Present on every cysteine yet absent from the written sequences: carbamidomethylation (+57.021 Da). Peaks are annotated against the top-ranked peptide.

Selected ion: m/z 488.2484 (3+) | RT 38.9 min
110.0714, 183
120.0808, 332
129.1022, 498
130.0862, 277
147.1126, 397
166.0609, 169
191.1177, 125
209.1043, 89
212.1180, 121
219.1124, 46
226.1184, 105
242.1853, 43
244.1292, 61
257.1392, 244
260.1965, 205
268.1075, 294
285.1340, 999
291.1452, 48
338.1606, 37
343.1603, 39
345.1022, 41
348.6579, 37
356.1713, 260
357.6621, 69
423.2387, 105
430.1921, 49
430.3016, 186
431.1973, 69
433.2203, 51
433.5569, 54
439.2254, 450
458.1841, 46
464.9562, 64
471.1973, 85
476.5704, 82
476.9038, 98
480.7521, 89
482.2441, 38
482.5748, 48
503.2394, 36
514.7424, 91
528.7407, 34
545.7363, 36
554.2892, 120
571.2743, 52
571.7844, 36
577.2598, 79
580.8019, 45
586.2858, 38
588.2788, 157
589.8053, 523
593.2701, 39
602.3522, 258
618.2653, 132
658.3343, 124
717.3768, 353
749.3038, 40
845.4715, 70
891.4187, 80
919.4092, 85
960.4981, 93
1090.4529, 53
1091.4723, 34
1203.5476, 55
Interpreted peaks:
b2 285.1340
y11++ 589.8053
y1-H2O 129.1022
y12+++ 439.2254
y1 147.1126
y7 717.3768
imm. F 120.0808
y1-NH3 130.0862
b3 356.1713
y6 602.3522
a2 257.1392
y2 260.1965
y4 430.3016
imm. H 110.0714
b5 618.2653
AF-CO internal 191.1177
y12++ 658.3343
y10++ 554.2892
y8++ 423.2387
y9 960.4981
y9++ 480.7521
HA internal 209.1043
HAFD internal 471.1973
y8 845.4715
b7++ 431.1973
DK internal 244.1292
b11 1203.5476
b10 1090.4529
prec-NH3+++ 482.5748
AF internal 219.1124
y11-H2O++ 580.8019
y2-H2O 242.1853
DGDG internal 345.1022
b11-H2O++ 593.2701
GDGI internal 343.1603
prec-H2O+++ 482.2441
b3-H2O 338.1606
b4 503.2394
b10++ 545.7363
Top candidate: FHAFDKDGDGIIK
Chance of being right: 99%
Chemical formula: C67H99N17O20 | Mass error: -1.3 ppm | Intensity explained: 77% | From protein: Calpain-3 (CAPN3, P20807) | Organism: Homo sapiens | Order not shown by the fragments: G8-D9

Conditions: Organism of origin: Homo sapiens. Peptide fragmentation: HCD.